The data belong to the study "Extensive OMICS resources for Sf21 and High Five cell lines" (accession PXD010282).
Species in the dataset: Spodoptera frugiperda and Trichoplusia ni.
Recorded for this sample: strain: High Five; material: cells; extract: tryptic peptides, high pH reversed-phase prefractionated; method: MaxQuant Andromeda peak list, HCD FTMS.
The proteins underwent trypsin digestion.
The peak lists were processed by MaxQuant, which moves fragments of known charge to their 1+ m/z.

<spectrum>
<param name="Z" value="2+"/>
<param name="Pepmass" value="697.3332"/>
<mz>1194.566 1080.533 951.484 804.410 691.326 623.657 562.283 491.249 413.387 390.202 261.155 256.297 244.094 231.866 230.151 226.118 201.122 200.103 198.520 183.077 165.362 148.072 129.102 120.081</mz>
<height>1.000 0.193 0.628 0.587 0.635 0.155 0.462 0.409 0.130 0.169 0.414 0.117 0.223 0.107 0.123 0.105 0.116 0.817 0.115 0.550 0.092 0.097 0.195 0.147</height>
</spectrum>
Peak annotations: 1194.566 (y10+); 200.103 (b2+); 691.326 (y6+); 951.484 (y8+); 804.410 (y7+); 183.077 (b2-NH3+); 562.283 (y5+); 261.155 (y2+); 491.249 (y4+); 244.094 (internal NE); 129.102 (y1-H2O+); 1080.533 (y9+); 390.202 (y3+); 120.081 (imm F)
Match: AQNEFLEATENK
Match probability: 99%
PTMs: none
Chemical formula: C59H92N16O23
Theoretical neutral mass: 1392.6521 Da
Error: -0.2 ppm
Matched intensity: 85%
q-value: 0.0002
Residues whose order the peaks leave open: A1-Q2, N11-K12